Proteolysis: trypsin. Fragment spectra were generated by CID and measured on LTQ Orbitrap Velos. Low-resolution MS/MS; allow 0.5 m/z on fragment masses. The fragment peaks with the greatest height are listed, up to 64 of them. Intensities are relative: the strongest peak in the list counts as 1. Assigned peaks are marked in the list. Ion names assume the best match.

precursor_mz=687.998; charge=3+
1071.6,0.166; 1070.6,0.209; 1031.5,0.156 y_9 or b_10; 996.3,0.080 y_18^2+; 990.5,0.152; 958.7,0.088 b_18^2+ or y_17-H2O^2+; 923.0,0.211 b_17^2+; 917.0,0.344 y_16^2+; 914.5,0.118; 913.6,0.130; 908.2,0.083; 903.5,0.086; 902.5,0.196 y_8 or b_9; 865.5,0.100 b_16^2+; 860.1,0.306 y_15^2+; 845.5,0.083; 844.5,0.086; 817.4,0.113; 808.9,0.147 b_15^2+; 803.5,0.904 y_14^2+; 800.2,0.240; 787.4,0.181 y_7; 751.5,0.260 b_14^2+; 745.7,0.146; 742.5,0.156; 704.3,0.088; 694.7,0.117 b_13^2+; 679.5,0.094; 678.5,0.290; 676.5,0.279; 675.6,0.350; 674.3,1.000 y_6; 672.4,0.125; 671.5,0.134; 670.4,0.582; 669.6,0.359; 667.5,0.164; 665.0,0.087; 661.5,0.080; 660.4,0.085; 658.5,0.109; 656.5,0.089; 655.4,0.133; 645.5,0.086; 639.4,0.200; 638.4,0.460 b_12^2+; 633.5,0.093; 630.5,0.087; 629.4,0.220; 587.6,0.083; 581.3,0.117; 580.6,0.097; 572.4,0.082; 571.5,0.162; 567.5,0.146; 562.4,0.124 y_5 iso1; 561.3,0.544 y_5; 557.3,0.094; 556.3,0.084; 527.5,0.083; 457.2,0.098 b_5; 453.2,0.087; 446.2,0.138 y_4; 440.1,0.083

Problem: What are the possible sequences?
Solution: AGTNIDDKSEEDLIDLDAK [0.99]